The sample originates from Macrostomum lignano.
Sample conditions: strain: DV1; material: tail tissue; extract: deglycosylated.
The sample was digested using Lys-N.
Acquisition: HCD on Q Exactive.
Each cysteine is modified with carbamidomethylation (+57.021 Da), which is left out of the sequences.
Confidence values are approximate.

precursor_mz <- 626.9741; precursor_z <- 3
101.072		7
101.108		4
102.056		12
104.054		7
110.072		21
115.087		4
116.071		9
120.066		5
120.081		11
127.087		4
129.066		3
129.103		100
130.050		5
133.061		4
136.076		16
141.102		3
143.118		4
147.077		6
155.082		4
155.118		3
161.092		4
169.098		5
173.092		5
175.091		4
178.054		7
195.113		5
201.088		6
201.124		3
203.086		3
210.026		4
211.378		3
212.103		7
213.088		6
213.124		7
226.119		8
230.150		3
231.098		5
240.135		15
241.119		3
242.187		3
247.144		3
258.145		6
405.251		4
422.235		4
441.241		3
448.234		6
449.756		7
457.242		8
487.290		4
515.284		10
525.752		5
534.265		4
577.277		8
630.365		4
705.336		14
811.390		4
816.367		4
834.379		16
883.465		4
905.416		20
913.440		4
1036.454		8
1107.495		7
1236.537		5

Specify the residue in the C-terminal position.
Alanine, symbol A.

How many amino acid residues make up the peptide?
17 residues in total.

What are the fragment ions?
161.092 y2, 448.234 y4, 577.277 y5, 705.336 y6, 834.379 y7, 905.416 y8, 1036.454 y9, 1107.495 y10, 1236.537 y11, 811.390 y15^2+, 258.145 b2, 173.092 b3^2+, 515.284 b5, 422.235 b8^2+, 816.367 y7-18, 240.135 b2-18, 241.119 b2-17, 101.108 a1, 230.150 a2, 487.290 a5, 101.072 imm. Q, 102.056 imm. E, 104.054 imm. M

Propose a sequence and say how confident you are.
KESGIKEAMAEQERMAA (confidence 99%)

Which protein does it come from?
PHB domain-containing protein (A0A1I8II45), residues 201 to 217 (shared; other genes: 3).

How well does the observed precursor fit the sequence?
Theory gives m/z 626.9731; the error is then +1.6 ppm.

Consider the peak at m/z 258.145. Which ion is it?
Peak at m/z 258.145, assigned b2: the first 2 residues (KE), charge 1+.